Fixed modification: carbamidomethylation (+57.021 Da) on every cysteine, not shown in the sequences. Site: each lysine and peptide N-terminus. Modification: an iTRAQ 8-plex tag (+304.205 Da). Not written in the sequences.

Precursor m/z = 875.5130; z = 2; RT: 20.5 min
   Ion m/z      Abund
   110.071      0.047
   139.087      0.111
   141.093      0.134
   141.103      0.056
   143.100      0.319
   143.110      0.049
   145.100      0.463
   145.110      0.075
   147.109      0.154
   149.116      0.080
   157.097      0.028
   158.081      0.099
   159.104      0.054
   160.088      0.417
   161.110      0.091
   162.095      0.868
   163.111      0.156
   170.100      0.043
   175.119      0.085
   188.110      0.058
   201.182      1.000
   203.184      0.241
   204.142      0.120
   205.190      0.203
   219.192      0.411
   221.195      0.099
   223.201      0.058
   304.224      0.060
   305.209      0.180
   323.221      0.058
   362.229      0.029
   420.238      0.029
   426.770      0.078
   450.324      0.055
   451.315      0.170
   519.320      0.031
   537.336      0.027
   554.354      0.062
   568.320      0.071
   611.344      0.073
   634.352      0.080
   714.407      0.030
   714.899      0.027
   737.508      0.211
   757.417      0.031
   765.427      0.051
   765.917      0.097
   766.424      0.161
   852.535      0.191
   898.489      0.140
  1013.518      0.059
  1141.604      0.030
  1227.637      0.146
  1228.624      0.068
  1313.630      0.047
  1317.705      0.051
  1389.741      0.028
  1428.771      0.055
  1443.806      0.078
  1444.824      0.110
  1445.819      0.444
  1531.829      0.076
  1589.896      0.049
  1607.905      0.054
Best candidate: KDSSLCK, 0.90
Modifications: only the fixed ones
Elemental formula: C54[13C]21H132N19[15N]3O22S
Matched intensity: 12%
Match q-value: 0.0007
Measured neutral mass: 1749.011 Da
Stretches of unproven order: S3-L5
Explained peaks: cleaved tag = 305.209; y1 = 451.315; y2 = 611.344; b1 = 737.508; b2 = 852.535; y5 = 898.489; y6 = 1013.518

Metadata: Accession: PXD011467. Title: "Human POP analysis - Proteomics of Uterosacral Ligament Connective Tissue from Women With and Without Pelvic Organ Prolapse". The analysed material came from Homo sapiens. Sample conditions: material: uterosacral ligament connective tissue. Peptides were generated by digestion with trypsin. Instrument = Q Exactive.